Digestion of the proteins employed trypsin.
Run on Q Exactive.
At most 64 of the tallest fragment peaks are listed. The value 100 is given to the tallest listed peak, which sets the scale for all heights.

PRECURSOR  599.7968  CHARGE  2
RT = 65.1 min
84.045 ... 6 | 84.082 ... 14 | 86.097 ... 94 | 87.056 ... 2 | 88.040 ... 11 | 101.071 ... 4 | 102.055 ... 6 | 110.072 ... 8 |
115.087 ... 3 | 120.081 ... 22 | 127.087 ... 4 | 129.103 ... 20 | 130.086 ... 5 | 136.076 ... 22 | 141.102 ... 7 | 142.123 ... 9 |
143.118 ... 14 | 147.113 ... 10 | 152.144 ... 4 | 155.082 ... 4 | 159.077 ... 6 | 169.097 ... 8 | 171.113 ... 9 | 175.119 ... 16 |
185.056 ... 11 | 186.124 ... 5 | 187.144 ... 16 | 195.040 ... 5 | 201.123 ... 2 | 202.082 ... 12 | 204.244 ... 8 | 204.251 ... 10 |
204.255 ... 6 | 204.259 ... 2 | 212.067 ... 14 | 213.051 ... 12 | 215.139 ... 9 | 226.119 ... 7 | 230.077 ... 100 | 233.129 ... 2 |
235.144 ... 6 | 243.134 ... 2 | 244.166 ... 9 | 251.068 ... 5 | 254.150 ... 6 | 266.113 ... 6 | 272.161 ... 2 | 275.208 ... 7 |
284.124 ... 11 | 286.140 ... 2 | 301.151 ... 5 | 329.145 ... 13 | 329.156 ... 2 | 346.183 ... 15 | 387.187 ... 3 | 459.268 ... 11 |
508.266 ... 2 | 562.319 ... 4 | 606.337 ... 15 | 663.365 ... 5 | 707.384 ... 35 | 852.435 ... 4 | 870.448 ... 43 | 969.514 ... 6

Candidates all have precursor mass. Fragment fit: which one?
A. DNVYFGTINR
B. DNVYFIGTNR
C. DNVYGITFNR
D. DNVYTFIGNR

Choose D, DNVYTFIGNR.

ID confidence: 0.99
Labelled peaks: 86.10 (Imm-L/I); 87.06 (Imm-N); 88.04 (a1); 120.08 (Imm-F); 136.08 (Imm-Y); 143.12 (int. IG-CO); 171.11 (int. IG); 175.12 (y1); 202.08 (a2); 212.07 (b2-H2O); 213.05 (b2-NH3); 230.08 (b2); 301.15 (a3); 329.15 (b3); 329.16 (y3-NH3); 346.18 (y3); 459.27 (y4); 606.34 (y5); 707.38 (y6); 852.44 (y7-H2O); 870.45 (y7); 969.51 (y8)